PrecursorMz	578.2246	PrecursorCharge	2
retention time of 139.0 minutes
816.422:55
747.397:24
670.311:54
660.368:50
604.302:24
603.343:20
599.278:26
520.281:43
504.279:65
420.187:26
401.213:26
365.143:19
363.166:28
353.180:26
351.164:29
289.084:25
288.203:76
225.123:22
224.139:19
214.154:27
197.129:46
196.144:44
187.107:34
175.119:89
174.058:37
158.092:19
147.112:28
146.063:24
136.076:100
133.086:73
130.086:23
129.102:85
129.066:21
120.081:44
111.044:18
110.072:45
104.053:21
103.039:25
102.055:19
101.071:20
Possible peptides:
  [Acetyl]-MDVAES[Phospho]PER (prob. 99%)
Mods: acetylation on the N-terminus and phosphorylation on S6; Monoisotopic mass: 1154.4315 Da; Error: +2.7 ppm; Bonds covered: 4 of 8; Stretches of unproven order: V3-S6, P7-E8
Annotated peaks:
102.055 Imm-E
104.053 Imm-M
146.063 a1
158.092 y1-NH3
174.058 b1
175.119 y1
289.084 b2
401.213 y3
599.278 y5-H3PO4
670.311 y6-H3PO4

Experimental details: The sample was prepared from Homo sapiens. Protease: trypsin. For these measurements the instrument was Q Exactive Plus and fragmentation was done by HCD.